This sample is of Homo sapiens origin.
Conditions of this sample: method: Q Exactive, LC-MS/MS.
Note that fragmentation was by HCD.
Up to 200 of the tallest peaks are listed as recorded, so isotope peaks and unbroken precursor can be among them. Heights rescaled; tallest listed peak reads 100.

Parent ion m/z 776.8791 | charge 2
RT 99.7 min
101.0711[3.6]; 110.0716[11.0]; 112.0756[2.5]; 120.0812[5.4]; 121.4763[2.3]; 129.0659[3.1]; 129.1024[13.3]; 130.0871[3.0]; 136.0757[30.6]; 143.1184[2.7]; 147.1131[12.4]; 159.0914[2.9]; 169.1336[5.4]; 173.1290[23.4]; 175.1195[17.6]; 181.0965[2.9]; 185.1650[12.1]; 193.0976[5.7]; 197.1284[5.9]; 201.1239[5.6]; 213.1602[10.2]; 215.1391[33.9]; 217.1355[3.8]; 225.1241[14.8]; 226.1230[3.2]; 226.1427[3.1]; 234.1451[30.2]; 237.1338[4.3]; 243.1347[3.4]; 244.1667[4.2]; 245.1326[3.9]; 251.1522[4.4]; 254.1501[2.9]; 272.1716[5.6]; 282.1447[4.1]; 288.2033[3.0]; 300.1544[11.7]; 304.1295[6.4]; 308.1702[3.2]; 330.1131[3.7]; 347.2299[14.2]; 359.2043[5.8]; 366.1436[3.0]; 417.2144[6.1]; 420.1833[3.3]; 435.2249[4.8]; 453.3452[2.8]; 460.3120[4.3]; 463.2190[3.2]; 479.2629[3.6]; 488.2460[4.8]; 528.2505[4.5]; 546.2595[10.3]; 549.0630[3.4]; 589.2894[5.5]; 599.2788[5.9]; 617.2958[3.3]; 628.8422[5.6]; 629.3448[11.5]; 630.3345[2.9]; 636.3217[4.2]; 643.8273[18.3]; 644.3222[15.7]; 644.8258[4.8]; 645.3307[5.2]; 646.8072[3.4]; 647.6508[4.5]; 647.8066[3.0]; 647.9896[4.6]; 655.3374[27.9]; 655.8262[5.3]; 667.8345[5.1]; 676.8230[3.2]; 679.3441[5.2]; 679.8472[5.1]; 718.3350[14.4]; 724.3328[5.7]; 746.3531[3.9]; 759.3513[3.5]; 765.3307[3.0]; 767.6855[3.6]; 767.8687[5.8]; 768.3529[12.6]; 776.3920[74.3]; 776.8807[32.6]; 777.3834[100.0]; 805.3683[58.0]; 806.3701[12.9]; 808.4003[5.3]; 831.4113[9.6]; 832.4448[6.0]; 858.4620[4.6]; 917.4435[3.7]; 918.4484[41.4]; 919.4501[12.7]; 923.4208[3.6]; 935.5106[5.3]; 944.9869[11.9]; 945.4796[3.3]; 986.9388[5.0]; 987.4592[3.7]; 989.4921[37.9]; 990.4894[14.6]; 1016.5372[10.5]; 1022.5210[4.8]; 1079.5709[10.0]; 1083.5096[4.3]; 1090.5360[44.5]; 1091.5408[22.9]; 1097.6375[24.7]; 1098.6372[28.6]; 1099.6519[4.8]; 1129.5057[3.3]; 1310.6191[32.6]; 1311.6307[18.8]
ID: EIGYTALSETESPR, probability 99%
PTMs: none; Elemental formula: C66H105N17O26; Calculated mass: 1551.7417 Da; Precursor mass error: +1.3 ppm; Matched intensity: 44%; Backbone bonds with an ion: 12 of 13; Protein: Sulfotransferase 2A1 (SULT2A1, Q06520); Residues: 81-94; Observed mass: 1551.744 Da; Order not shown by the fragments: E1-I2
Explained peaks: immonium Y at 136.0757; internal LS-CO at 173.1290; y1 at 175.1195; internal LS at 201.1239; a2 at 215.1391; b2-H2O at 225.1241; b2 at 243.1347; y2 at 272.1716; b3-H2O at 282.1447; b3 at 300.1544; y3 at 359.2043; a4 at 435.2249; b4 at 463.2190; y4 at 488.2460; b5-H2O at 546.2595; y5 at 589.2894; b6-H2O at 617.2958; y12-H2O^2+ at 646.8072; y6 at 718.3350; precursor-H2O^2+ at 767.8687; precursor-NH3^2+ at 768.3529; precursor^2+ at 776.8807; y7 at 805.3683; y7 isotope at 806.3701; y8 at 918.4484; y8 isotope at 919.4501; y9 at 989.4921; y9 isotope at 990.4894; y10 at 1090.5360; y10 isotope at 1091.5408; y12 at 1310.6191; y12 isotope at 1311.6307